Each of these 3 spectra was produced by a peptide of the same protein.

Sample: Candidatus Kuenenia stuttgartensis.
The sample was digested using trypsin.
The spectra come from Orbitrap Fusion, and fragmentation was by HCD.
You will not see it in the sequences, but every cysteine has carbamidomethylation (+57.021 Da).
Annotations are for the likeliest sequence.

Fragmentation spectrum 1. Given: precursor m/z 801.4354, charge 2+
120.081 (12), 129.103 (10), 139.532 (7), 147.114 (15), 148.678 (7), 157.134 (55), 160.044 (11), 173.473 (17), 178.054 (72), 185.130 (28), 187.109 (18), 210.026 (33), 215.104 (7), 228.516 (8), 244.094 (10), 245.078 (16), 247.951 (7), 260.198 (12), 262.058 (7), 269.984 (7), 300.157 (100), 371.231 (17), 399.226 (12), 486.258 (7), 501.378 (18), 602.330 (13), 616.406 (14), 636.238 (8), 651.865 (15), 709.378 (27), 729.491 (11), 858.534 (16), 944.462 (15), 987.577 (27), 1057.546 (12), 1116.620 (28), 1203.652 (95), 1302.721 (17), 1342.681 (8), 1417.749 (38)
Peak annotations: y1 +K at 147.114, y2 +L at 260.198, y4 +KL at 501.378, y5 +D at 616.406, y6 +I at 729.491, y7 +E at 858.534, y8 +E at 987.577, y9 +E at 1116.620, y10 +S at 1203.652, y10²⁺ at 602.330, y11 +V at 1302.721, y11²⁺ at 651.865, y12 +D at 1417.749, y12²⁺ at 709.378, b2 +AI at 185.130, b3 +D at 300.157, b4 +V at 399.226, b5 +S at 486.258, b12 at 1342.681, y1-H2O at 129.103, a2 at 157.134, a4 at 371.231, int. VS at 187.109, int. DV at 215.104
Plausible peptides: {"AIDVSEEEIDKLLK": "99%"}

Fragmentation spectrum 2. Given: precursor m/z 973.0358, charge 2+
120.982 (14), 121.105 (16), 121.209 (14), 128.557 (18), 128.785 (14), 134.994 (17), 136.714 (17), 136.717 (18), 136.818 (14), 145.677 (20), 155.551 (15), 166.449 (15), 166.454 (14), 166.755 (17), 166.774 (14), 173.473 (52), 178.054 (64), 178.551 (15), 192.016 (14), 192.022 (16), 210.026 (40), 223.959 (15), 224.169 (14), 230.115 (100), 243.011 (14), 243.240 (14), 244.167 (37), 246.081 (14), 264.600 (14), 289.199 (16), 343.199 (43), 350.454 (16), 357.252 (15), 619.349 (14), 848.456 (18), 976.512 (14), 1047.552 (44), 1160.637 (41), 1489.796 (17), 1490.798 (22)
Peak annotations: y2 +PK at 244.167, y3 +L at 357.252, y5 +FD at 619.349, y7 +TQ at 848.456, y8 +Q at 976.512, y9 +A at 1047.552, y10 +L at 1160.637, y13 +DTL at 1489.796, b2 +TQ at 230.115, b3 +I at 343.199, y13 13C at 1490.798
Plausible peptides: {"TQILDTLLAQTQFDLPK": "99%"}

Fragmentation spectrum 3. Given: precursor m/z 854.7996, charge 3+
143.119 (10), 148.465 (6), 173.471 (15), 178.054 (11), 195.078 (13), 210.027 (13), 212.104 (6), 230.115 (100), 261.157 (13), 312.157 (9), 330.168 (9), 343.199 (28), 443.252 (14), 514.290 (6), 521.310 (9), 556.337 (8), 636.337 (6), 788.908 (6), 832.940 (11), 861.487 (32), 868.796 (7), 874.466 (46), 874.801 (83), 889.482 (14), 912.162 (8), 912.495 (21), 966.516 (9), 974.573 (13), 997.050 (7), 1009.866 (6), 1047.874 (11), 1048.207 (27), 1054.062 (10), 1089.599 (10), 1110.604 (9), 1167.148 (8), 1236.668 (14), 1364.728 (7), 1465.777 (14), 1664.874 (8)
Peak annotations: y2 +NK at 261.157, y4 +FI at 521.310, y5 +D at 636.337, y7 +PK at 861.487, y8 +L at 974.573, y9 +D at 1089.599, y10 +F at 1236.668, y11 +Q at 1364.728, y12 +T at 1465.777, y14 +AQ at 1664.874, y14²⁺ at 832.940, y15²⁺ +L at 889.482, y18²⁺ +DTL at 1054.062, y19²⁺ +L at 1110.604, y20²⁺ +I at 1167.148, b2 +TQ at 230.115, b3 +I at 343.199, y13-NH3²⁺ at 788.908, b2-H2O at 212.104, int. LDT-H2O at 312.157, int. LDT at 330.168, int. ILDT at 443.252
Plausible peptides: {"TQILDTLLAQTQFDLPKDFINK": "99%"}

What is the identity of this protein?
Trigger factor (tig, Q1PW16, Kuenenia stuttgartiensis).

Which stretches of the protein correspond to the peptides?
AIDVSEEEIDKLLK (133-146), TQILDTLLAQTQFDLPK (294-310), TQILDTLLAQTQFDLPKDFINK (294-315).

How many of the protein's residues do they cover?
8% (36 of 435 residues).